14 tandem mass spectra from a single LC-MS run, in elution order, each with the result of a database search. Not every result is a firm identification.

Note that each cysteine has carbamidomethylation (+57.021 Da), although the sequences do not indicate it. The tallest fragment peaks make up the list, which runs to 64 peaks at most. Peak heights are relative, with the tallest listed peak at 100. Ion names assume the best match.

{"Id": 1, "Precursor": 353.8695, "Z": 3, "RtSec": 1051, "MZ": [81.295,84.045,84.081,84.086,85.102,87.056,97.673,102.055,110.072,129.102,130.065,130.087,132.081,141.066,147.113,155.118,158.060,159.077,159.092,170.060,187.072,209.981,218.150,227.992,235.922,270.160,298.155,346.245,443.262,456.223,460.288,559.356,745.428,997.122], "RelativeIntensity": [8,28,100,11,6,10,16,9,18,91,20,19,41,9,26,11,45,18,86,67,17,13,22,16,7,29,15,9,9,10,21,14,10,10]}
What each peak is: immonium E-H2O = 84.045 | immonium K-NH3 = 84.081 | immonium N = 87.056 | immonium E = 102.055 | y1-H2O = 129.102 | y1-NH3 = 130.087 | y1 = 147.113 | immonium W = 159.092 | y2 = 218.150 | b2-NH3 = 298.155 | y3 = 346.245 | y4-NH3 = 443.262 | y4 = 460.288 | y5 = 559.356 | y7 = 745.428
Sequences that fit:
#1 WKGEVNKAK	secure, 99%
Intensity explained: 56%
Cleavages seen: 6 of 8
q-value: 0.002
Measured neutral mass: 1058.587 Da

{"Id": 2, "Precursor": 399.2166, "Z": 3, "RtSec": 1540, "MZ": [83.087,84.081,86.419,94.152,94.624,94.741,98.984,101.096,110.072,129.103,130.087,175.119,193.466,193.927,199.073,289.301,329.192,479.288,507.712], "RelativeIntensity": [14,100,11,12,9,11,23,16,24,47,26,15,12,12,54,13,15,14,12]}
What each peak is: nothing assigned
Sequences that fit: no confident match
Measured neutral mass: 1194.628 Da

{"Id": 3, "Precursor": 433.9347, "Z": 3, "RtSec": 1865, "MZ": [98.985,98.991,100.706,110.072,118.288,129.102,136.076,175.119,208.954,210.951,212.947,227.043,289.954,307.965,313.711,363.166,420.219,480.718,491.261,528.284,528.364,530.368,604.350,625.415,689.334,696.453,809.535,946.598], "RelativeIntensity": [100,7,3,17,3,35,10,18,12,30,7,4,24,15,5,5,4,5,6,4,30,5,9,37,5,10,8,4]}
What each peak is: nothing assigned
Sequences that fit: not identified
Measured neutral mass: 1298.782 Da

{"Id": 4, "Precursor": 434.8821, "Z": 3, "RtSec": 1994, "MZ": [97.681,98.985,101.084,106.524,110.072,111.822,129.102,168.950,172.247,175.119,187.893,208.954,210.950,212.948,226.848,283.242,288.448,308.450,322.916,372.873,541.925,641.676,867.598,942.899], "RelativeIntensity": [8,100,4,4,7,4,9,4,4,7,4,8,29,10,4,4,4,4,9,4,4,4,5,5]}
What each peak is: nothing assigned
Sequences that fit: not identified
Measured neutral mass: 1301.624 Da

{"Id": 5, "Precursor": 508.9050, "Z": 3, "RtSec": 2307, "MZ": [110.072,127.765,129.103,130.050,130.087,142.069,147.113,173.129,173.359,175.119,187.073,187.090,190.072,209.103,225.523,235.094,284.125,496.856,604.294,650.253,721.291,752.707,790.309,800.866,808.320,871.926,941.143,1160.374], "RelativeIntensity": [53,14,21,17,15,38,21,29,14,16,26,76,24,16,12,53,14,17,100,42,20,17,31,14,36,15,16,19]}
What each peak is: nothing assigned
Sequences that fit: no reliable match
Measured neutral mass: 1523.693 Da

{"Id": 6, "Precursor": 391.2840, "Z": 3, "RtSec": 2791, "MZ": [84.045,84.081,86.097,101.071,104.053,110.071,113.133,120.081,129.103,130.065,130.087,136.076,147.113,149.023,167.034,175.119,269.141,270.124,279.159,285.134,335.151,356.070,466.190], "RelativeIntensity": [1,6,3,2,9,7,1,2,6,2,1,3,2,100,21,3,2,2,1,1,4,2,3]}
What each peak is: nothing assigned
Sequences that fit: unassigned
Measured neutral mass: 1170.830 Da

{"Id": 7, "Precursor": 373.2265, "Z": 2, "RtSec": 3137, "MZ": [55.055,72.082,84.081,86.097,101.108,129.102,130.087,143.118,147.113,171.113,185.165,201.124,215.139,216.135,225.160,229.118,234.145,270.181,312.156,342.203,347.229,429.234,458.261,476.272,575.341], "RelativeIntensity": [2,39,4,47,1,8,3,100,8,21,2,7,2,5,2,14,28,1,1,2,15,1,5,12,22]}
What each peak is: immonium V = 72.082 | immonium K-NH3 = 84.081 | immonium L/I = 86.097 | immonium K = 101.108 | y1-H2O = 129.102 | y1-NH3 = 130.087 | a2 = 143.118 | y1 = 147.113 | b2 = 171.113 | internal-IS = 201.124 | y2-H2O = 216.135 | internal-VE = 229.118 | y2 = 234.145 | b3 = 270.181 | internal-LVE = 342.203 | y3 = 347.229 | internal-VEIS = 429.234 | y4-H2O = 458.261 | y4 = 476.272 | y5 = 575.341
Sequences that fit:
#1 GLVEISK	probable, 90%
Intensity explained: 97%
Cleavages seen: 5 of 6
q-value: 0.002
Measured neutral mass: 744.438 Da

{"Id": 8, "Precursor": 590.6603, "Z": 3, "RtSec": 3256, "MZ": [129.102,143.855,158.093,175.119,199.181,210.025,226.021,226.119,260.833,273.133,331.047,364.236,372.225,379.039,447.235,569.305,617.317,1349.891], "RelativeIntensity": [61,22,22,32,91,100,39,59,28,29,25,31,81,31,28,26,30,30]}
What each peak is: nothing assigned
Sequences that fit: unknown
Measured neutral mass: 1768.959 Da

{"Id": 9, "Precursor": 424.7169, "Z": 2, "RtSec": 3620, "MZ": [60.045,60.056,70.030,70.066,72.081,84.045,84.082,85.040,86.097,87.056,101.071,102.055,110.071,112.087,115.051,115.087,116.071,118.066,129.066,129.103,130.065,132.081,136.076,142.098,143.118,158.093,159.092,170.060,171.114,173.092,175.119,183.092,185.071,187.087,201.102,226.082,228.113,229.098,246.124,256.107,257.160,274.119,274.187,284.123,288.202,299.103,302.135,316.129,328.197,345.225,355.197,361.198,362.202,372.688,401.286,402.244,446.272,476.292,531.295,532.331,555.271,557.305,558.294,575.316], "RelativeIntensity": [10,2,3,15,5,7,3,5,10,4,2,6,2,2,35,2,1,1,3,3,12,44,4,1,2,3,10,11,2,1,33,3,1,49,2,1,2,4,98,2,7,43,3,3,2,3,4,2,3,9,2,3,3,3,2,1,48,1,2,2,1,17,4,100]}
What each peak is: a1 = 60.045 | immonium V = 72.081 | immonium E-H2O = 84.045 | immonium E = 102.055 | immonium R-NH3 = 112.087 | internal-AV-CO = 143.118 | y1-NH3 = 158.093 | immonium W = 159.092 | internal-AV = 171.114 | internal-TA = 173.092 | y1 = 175.119 | a2 = 246.124 | b2-H2O = 256.107 | y2-NH3 = 257.160 | b2 = 274.119 | y2 = 274.187 | internal-ETA-H2O = 284.123 | internal-ETA = 302.135 | internal-WE = 316.129 | y3-NH3 = 328.197 | y3 = 345.225 | y6-NH3^2+ = 372.688 | y4 = 446.272 | y5-H2O = 557.305 | y5-NH3 = 558.294 | y5 = 575.316
Sequences that fit:
#1 SWETAVR	probable, 90%
Intensity explained: 63%
Cleavages seen: 5 of 6
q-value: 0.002
Measured neutral mass: 847.419 Da

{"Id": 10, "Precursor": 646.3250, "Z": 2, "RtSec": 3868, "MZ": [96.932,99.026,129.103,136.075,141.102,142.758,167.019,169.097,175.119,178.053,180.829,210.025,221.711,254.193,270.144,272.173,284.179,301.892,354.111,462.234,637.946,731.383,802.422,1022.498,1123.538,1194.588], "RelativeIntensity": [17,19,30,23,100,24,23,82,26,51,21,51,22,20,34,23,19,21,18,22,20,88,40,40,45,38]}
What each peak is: immonium Y = 136.075 | a2 = 141.102 | b2 = 169.097 | y1 = 175.119 | b3 = 270.144 | y8 = 1022.498 | y9 = 1123.538
Sequences that fit:
#1 APTNYEGVRER	outside chance, 30%
Measured neutral mass: 1290.635 Da

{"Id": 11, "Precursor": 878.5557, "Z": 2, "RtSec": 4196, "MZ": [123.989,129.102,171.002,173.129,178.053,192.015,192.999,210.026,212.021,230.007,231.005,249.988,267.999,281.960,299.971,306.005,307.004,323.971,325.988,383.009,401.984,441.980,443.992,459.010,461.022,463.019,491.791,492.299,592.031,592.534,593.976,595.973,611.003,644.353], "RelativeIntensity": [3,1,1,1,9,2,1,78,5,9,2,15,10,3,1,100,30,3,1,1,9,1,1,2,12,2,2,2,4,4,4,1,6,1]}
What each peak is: nothing assigned
Sequences that fit: none found
Measured neutral mass: 1755.097 Da

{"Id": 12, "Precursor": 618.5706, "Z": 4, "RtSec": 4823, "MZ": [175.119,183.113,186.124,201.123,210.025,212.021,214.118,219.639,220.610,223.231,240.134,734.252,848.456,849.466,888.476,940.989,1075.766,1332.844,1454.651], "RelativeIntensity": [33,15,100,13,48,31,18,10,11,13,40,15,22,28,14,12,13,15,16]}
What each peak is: nothing assigned
Sequences that fit: no confident match
Measured neutral mass: 2470.253 Da

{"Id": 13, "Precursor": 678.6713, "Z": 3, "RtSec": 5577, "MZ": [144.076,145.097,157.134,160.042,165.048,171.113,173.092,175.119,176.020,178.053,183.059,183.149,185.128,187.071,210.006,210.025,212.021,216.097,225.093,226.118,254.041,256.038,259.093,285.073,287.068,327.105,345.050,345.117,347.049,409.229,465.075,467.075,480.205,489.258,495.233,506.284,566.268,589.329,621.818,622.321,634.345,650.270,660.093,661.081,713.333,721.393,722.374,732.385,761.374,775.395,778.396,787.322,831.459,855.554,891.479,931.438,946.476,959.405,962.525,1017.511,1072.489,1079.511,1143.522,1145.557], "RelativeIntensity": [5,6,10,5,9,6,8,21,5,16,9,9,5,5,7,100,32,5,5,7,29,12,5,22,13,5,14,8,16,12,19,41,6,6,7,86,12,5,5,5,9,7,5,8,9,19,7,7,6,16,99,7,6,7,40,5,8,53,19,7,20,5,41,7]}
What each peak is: nothing assigned
Sequences that fit: no reliable match
Measured neutral mass: 2032.992 Da

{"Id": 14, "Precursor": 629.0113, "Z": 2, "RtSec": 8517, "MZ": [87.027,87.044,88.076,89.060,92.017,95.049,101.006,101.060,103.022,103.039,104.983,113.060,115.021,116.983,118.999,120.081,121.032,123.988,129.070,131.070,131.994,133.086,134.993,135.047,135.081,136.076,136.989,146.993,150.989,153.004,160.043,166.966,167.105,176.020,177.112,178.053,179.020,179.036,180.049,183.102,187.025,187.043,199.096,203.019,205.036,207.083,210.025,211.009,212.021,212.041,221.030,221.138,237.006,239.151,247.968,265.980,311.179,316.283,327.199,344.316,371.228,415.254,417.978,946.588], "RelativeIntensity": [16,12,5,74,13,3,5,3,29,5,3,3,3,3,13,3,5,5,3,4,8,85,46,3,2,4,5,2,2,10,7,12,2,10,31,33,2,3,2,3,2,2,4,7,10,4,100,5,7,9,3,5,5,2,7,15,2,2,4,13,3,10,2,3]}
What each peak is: nothing assigned
Sequences that fit: no confident match
Measured neutral mass: 1256.008 Da

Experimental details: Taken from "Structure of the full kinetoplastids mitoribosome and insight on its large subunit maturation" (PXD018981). Species listed for the study: Leishmania tarentolae and Trypanosoma cruzi cruzi. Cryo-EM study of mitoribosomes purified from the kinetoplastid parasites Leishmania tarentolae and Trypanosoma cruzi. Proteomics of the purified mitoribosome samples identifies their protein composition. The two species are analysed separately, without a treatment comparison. Digest: trypsin. Data acquired on Q Exactive.